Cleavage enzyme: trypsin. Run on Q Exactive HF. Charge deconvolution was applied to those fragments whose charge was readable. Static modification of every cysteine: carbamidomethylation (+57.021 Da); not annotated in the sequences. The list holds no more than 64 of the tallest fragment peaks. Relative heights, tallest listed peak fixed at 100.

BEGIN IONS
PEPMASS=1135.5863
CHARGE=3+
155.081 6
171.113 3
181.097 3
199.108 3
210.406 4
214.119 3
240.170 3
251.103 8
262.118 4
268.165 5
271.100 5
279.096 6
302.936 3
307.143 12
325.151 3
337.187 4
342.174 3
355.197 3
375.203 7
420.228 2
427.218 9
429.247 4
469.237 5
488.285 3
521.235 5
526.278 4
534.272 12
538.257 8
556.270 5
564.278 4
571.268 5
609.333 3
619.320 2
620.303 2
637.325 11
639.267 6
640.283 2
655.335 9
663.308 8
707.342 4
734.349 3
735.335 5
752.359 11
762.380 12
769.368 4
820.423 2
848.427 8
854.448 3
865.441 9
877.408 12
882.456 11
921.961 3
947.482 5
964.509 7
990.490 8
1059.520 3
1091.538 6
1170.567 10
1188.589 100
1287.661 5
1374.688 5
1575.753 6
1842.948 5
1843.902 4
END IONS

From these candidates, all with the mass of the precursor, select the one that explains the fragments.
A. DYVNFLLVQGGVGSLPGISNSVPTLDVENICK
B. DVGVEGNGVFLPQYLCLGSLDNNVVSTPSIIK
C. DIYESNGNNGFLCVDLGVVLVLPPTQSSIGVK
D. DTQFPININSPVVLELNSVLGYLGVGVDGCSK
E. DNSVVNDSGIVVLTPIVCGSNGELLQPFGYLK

Result: A, DYVNFLLVQGGVGSLPGISNSVPTLDVENICK.

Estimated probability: 99%
Annotated peaks:
m/z 155.081: internal PG
m/z 171.113: internal GI
m/z 181.097: internal PT-H2O
m/z 199.108: internal PT
m/z 214.119: internal VN
m/z 251.103: a2+
m/z 262.118: internal NF
m/z 268.165: internal LPG
m/z 279.096: b2+
m/z 307.143: y2+
m/z 342.174: internal VQGG
m/z 355.197: internal GSLP
m/z 375.203: internal NFL
m/z 420.228: y3+
m/z 427.218: internal PTLD
m/z 469.237: internal PGISN
m/z 488.285: internal NFLL
m/z 534.272: y4+
m/z 556.270: internal PGISNS
m/z 639.267: b5+
m/z 663.308: y5+
m/z 734.349: b6-H2O+
m/z 735.335: b6-NH3+
m/z 752.359: b6+
m/z 762.380: y6+
m/z 848.427: b7-NH3+
m/z 865.441: b7+
m/z 877.408: y7+
m/z 921.961: y17++
m/z 947.482: b8-NH3+
m/z 964.509: b8+
m/z 990.490: y8+
m/z 1091.538: y9+
m/z 1170.567: y10-H2O+
m/z 1188.589: y10+
m/z 1287.661: y11+
m/z 1374.688: y12+
m/z 1575.753: y14+
m/z 1842.948: y17+